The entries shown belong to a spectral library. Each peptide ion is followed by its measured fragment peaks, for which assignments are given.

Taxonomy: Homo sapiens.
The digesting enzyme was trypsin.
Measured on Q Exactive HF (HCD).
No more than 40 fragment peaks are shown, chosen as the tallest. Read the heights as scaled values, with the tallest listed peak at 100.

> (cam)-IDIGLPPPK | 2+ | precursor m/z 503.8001
mz=70.066 int=30 immonium P
mz=72.082 int=23
mz=74.061 int=2
mz=75.056 int=10
mz=84.045 int=5
mz=84.081 int=8 immonium K-NH3
mz=86.097 int=41 immonium L/I
mz=98.097 int=9
mz=102.055 int=5
mz=110.072 int=7
mz=120.081 int=14
mz=126.055 int=4
mz=129.102 int=9 y1-H2O
mz=130.087 int=4 y1-NH3
mz=136.076 int=19
mz=143.118 int=100 a1
mz=147.112 int=5 y1
mz=159.092 int=5
mz=171.113 int=4 b1
mz=173.129 int=2
mz=178.053 int=5
mz=183.149 int=3
mz=185.129 int=3
mz=195.113 int=5 internal-PP
mz=198.124 int=3
mz=201.123 int=3
mz=213.123 int=4
mz=214.155 int=3
mz=226.154 int=3 y2-H2O
mz=241.118 int=4
mz=244.166 int=12 y2
mz=258.145 int=9 a2
mz=286.140 int=27 b2
mz=310.177 int=3
mz=341.218 int=19 y3
mz=438.271 int=49 y4
mz=456.248 int=5 b4
mz=608.379 int=5 y6
mz=721.459 int=5 y7
mz=836.478 int=4 y8
Probability: 90%